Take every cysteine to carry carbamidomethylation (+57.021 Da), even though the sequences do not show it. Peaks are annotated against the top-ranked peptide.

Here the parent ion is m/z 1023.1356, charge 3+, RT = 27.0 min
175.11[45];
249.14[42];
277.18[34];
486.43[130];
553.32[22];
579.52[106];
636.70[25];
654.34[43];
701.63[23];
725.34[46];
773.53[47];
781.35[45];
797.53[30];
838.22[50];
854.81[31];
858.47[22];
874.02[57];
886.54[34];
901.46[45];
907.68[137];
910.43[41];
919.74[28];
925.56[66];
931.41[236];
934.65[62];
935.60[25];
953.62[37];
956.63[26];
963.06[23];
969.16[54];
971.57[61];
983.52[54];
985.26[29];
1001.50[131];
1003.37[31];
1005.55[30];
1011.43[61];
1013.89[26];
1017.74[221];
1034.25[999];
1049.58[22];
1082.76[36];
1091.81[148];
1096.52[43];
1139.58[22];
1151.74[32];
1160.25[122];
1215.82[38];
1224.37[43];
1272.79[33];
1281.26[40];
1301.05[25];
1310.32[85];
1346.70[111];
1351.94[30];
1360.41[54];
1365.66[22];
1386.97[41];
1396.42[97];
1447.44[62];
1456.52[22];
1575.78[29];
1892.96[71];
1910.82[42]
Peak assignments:
- y1 +R, 175.11
- y8, 971.57
- y8++, 486.43
- y10++ +AD, 579.52
- y13++ +CED, 781.35
- y14++ +I, 838.22
- y18++, 1034.25
- y19++ +D, 1091.81
- y20++ +H, 1160.25
- y23++ +GNE, 1310.32
- y24+++ +T, 907.68
- y25++ +A, 1396.42
- y25+++, 931.41
- b2 +YL, 277.18
- b8, 886.54
- b9 +D, 1001.50
- b17, 1910.82
- b26++, 1447.44
- y8-H2O, 953.62
- y10-H2O, 1139.58
- y23-H2O++, 1301.05
- a2, 249.14
Likeliest peptide: YLATGNEHDPTGHICEDADNRVAQIDR
Confidence: very strong, 99%
Mods: only the fixed ones
Theoretical neutral mass: 3066.3850 Da
Precursor error: -0.0 ppm
Intensity explained: 59%
Observed mass: 3066.385 Da

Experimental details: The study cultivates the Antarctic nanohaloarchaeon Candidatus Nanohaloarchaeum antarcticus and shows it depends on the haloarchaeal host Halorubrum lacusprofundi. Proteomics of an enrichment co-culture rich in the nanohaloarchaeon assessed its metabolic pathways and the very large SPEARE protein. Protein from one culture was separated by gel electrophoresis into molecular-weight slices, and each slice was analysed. Sample conditions: run type: fraction series; organism: Candidatus Nanohaloarchaeum antarcticus with Halorubrum lacusprofundi (enrichment co-culture); material: cells (whole cell protein extract); extract: SDS-PAGE gel slice, in-gel trypsin digest; fraction: gel slice 95-175 kDa. Peptides were produced with trypsin as the protease. Mass spectrometer: Orbitrap Fusion Lumos. Expect fragment mass errors of up to 0.5 m/z.